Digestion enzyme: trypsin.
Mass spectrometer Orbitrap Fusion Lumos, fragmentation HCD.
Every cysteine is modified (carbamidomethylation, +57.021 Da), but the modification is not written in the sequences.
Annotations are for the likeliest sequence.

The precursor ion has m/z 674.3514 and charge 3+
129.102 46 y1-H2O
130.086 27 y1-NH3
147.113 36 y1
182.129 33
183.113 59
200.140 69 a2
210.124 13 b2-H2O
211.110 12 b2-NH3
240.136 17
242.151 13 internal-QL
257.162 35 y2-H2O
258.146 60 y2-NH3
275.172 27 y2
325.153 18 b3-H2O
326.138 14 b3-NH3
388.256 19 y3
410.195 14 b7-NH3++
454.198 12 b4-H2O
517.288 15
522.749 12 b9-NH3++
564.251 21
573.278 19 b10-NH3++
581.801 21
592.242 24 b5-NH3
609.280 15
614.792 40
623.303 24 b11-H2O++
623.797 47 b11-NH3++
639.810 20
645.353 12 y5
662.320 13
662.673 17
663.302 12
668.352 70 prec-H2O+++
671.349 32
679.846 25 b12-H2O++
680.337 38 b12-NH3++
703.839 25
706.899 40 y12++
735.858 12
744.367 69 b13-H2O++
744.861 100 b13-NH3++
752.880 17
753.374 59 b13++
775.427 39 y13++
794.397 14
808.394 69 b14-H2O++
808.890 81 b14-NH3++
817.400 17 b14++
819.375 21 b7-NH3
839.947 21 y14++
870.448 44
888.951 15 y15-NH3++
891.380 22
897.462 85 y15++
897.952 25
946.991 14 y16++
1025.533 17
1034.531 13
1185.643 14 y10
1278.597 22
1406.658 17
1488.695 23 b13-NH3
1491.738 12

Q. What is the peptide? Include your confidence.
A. QVDEHARPQTTLEQLQK 99%

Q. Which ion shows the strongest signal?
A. The annotation at m/z 744.861 is b13-NH3++, which stands for the first 13 residues (QVDEHARPQTTLE), charge 2+ after loss of ammonia.

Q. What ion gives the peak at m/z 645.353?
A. m/z: 645.353 | Ion: y5 | Description: the last 5 residues (EQLQK), charge 1+

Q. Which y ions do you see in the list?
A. y1, y2, y3, y5, y10, y12, y13, y14, y15 and y16.

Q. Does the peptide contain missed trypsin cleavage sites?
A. Missed cleavages: none.